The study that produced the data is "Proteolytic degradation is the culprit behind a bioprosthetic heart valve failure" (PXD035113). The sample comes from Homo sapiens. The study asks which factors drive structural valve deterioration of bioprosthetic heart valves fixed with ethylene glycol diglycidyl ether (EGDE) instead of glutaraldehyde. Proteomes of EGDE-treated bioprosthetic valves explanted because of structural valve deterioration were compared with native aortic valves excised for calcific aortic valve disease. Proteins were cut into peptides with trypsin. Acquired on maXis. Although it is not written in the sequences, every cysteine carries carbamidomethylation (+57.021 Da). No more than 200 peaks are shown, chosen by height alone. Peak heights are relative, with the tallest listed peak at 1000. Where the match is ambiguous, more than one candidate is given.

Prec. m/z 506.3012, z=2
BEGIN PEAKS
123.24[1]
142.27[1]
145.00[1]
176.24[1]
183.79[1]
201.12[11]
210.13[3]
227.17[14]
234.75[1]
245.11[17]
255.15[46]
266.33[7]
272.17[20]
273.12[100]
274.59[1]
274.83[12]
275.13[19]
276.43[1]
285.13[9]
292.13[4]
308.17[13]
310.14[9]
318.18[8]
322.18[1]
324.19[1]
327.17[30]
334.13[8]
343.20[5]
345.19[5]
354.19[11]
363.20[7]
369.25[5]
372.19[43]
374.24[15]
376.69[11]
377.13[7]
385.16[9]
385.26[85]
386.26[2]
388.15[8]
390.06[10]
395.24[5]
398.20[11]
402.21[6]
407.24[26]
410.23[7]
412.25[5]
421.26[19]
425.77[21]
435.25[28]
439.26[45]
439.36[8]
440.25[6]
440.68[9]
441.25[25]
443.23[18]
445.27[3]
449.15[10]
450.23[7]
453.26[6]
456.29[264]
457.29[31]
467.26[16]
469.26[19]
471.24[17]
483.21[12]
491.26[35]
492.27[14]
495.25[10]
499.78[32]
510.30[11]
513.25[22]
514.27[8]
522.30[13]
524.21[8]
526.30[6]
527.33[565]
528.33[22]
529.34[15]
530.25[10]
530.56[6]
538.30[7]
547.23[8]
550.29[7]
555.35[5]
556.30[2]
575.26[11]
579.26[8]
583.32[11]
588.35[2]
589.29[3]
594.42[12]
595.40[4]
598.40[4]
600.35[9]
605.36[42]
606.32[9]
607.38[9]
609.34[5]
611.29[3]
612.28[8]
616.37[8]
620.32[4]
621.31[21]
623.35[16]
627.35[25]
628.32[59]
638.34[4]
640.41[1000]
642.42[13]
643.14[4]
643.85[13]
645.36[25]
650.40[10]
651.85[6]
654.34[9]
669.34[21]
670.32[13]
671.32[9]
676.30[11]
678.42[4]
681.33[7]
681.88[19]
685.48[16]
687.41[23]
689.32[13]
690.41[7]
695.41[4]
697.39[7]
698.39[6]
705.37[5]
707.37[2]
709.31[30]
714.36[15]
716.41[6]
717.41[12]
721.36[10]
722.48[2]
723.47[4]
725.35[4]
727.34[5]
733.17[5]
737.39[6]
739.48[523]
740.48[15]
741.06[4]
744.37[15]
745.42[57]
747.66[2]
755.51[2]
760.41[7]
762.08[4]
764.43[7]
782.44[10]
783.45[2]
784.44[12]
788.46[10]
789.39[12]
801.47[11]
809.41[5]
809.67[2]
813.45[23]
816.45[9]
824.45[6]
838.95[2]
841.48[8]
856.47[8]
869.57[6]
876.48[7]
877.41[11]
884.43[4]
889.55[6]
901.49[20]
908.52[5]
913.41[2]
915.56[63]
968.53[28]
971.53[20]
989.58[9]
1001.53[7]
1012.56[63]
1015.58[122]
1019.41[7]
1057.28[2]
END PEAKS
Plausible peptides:
- SGQVLAALPR | secure, 99%
PTMs: none; Elemental formula: C44H78N14O13; Error: +0.6 ppm; Bond coverage: 6 of 9; Protein: Carboxypeptidase B2 (CPB2, Q96IY4); Location: 25-34; Species: Homo sapiens; Specificity: one end was not made by the enzyme; Order not fixed by the main ion series: S1-Q3, P9-R10
Fragment matches:
255.15,y2-NH3
272.17,y2
273.12,b3
372.19,b4
385.26,y3
386.26,y3 isotope
456.29,y4
510.30,y5-NH3
527.33,y5
528.33,y5 isotope
529.34,y5 2nd isotope
538.30,b6-H2O
556.30,b6
609.34,b7-H2O
627.35,b7
640.41,y6
739.48,y7
740.48,y7 isotope